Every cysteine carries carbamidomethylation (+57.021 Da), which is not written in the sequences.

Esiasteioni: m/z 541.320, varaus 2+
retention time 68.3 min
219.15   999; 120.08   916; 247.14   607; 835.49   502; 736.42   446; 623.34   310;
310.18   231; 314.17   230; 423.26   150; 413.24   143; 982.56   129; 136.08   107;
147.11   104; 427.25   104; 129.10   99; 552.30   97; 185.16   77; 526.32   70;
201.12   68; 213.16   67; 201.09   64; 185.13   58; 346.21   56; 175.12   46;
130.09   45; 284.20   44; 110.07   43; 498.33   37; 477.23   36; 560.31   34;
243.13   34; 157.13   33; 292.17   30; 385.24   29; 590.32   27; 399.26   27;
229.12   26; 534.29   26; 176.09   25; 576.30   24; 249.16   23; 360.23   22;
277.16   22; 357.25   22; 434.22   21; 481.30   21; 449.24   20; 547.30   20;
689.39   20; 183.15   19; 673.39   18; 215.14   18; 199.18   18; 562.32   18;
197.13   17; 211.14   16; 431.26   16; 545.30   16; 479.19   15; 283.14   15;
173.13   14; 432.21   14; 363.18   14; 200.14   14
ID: VFVLAELYK (0.99)
Matched intensity: 88%
Cleavages seen: 8 of 8
Precursor neutral mass: 1080.625 Da
Residues whose order the peaks leave open: none
Peak labels: 120.08 = imm(F) | 129.10 = y1-H2O | 130.09 = y1-NH3 | 136.08 = imm(Y) | 147.11 = y1 | 157.13 = internal LA-CO | 185.13 = internal LA | 185.16 = internal VL-CO | 201.09 = internal AE | 213.16 = internal VL | 215.14 = internal EL-CO | 219.15 = a2 | 243.13 = internal EL | 247.14 = b2 | 249.16 = internal LY-CO | 277.16 = internal LY | 284.20 = internal VLA | 292.17 = y2-H2O | 310.18 = y2 | 314.17 = internal LAE | 346.21 = b3 | 360.23 = internal FVL | 413.24 = internal VLAE | 423.26 = y3 | 427.25 = internal LAEL | 431.26 = internal FVLA | 477.23 = internal AELY | 534.29 = y4-H2O | 552.30 = y4 | 623.34 = y5 | 736.42 = y6 | 835.49 = y7 | 982.56 = y8

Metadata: The digestion used trypsin. Fragmentation by HCD; spectra measured on Orbitrap Exploris 480.